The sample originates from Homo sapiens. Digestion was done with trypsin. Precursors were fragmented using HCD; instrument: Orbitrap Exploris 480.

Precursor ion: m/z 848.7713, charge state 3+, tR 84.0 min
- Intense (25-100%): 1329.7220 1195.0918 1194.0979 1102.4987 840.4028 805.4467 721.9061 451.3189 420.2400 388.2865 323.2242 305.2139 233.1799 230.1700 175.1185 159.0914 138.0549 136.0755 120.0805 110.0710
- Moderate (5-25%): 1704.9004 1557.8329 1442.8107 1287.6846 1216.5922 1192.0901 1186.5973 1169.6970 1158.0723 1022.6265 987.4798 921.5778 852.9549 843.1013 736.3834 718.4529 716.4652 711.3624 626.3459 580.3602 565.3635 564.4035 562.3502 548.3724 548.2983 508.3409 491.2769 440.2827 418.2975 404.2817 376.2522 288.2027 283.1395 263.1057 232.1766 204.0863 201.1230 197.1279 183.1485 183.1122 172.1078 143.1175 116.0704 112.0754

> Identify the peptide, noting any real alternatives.
[TMTpro]-DAGYEFDIC[Carbamidomethyl]FTSVQK[TMTpro]R
Conf.: 99%
Runners-up: none

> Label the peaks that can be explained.
  120.0805 Imm-F
  136.0755 Imm-Y
  175.1185 y1+
  305.2139 intact tag
  420.2400 b1+
  491.2769 b2+
  548.2983 b3+
  711.3624 b4+
  718.4529 y3-NH3+
  721.9061 y9++
  840.4028 b5+
  843.1013 precursor-NH3+++
  852.9549 y11++
  921.5778 y5+
  987.4798 b6+
  1022.6265 y6+
  1102.4987 b7+
  1169.6970 y7+
  1329.7220 y8+
  1442.8107 y9+
  1557.8329 y10+
  1704.9004 y11+

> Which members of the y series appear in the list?
y1, y5, y6, y7, y8, y9, y10 and y11.

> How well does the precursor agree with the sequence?
With a calculated m/z of 848.7731, the error comes to -2.2 ppm.

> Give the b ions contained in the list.
b1, b2, b3, b4, b5, b6 and b7.